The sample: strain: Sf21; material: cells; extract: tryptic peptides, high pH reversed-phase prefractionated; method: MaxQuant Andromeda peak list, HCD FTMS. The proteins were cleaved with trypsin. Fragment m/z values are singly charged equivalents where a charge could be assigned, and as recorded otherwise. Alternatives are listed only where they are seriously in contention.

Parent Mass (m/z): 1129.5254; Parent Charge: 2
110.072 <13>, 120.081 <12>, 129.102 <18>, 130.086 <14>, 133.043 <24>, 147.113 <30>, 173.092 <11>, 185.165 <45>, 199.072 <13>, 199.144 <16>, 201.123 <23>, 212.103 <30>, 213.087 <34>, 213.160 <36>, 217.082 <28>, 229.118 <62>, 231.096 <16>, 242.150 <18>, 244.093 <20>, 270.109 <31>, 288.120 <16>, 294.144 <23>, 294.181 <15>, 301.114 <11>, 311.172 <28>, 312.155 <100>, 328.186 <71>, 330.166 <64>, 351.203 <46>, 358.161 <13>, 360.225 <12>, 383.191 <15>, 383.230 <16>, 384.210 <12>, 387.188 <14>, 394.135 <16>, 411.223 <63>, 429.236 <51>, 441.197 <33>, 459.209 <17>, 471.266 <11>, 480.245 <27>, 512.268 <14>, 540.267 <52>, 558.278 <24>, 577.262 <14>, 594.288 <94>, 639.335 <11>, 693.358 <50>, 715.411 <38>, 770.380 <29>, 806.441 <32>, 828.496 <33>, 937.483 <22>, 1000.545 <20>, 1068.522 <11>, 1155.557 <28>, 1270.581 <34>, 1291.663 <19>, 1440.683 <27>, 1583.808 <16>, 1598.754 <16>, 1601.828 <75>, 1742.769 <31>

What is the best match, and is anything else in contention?
VLDTAC[Carbamidomethyl]GTGIDSMMLVNEGFK 0.99

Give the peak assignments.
{"imm(F)": 120.081, "y1-18": 129.102, "y1-17": 130.086, "imm(C(cam))": 133.043, "y1": 147.113, "a2": 185.165, "b2": 213.160, "DTA-18 internal": 270.109, "DTA internal": 288.120, "y2": 294.181, "NEG internal": 301.114, "LDT-18 internal": 312.155, "b3": 328.186, "LDT internal": 330.166, "y3": 351.203, "TGID internal": 387.188, "b4-18": 411.223, "b4": 429.236, "y4": 480.245, "y5-17": 577.262, "y5": 594.288, "y6": 693.358, "y7": 806.441, "y8": 937.483, "y9": 1068.522, "y10": 1155.557, "y11": 1270.581, "y13": 1440.683, "y15": 1598.754}